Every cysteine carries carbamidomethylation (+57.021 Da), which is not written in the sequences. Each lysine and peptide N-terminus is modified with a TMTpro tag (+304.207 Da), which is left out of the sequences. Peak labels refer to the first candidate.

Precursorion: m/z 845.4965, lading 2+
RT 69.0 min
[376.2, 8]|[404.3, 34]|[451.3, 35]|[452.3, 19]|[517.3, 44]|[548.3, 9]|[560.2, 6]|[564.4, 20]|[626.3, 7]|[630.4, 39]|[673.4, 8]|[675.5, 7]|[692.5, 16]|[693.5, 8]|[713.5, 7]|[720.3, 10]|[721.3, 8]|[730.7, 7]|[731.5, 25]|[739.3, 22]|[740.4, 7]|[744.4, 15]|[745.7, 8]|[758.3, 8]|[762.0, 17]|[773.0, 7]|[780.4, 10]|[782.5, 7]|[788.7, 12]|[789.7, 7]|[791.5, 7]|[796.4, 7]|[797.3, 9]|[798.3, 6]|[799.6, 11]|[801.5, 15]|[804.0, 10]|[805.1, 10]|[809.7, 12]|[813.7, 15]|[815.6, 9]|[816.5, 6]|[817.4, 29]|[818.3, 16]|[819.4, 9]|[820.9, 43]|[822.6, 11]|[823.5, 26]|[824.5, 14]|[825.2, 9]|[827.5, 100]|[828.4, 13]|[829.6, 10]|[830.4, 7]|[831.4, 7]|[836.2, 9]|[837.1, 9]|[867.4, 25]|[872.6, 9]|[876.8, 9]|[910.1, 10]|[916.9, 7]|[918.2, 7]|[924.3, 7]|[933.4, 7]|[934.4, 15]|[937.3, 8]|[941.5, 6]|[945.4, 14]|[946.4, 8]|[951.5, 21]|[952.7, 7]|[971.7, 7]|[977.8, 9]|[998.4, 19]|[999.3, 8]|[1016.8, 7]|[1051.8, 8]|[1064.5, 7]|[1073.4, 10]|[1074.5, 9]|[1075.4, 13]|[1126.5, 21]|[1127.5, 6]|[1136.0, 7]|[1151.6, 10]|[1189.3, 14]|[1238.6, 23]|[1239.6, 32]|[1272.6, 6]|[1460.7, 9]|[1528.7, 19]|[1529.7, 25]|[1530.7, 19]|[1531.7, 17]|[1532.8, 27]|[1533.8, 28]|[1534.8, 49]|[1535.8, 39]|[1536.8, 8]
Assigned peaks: 451.3 [y(1)], 564.4 [y(2)], 692.5 [y(3)], 823.5 [y(4)], 951.5 [y(5)], 1064.5 [y(6)], 1151.6 [y(7)], 1238.6 [y(8)], 626.3 [b(3)], 739.3 [b(4)], 867.4 [b(5)], 998.4 [b(6)], 1126.5 [b(7)], 1239.6 [b(8)], 675.5 [y(3)-NH3], 693.5 [y(3) M+1], 740.4 [b(4) M+1], 824.5 [y(4) M+1], 999.3 [b(6) M+1], 1127.5 [b(7) M+1]
Assignment: FSSIQMQLK, 99%
Molecular formula: C64[13C]14H130N14[15N]4O20S; Calculated monoisotopic mass: 1688.9781 Da; Error: +0.2 ppm; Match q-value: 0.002; Observed mass: 1688.978 Da; Order taken from the database: none

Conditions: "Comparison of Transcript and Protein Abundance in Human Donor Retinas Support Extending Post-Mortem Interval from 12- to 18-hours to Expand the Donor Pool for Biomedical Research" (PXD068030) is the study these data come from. The sample originates from Homo sapiens. The sample: material: retina (macular punch inferior to fovea); mixed in multiplex: post-mortem interval 12 h and 18 h, 7 donors; fraction: high pH fraction 35% acetonitrile. Enzyme: trypsin. The fragmentation method was CID, and the measurements were made on Orbitrap Eclipse. Fragment masses are of low resolution, good to about 0.5 m/z.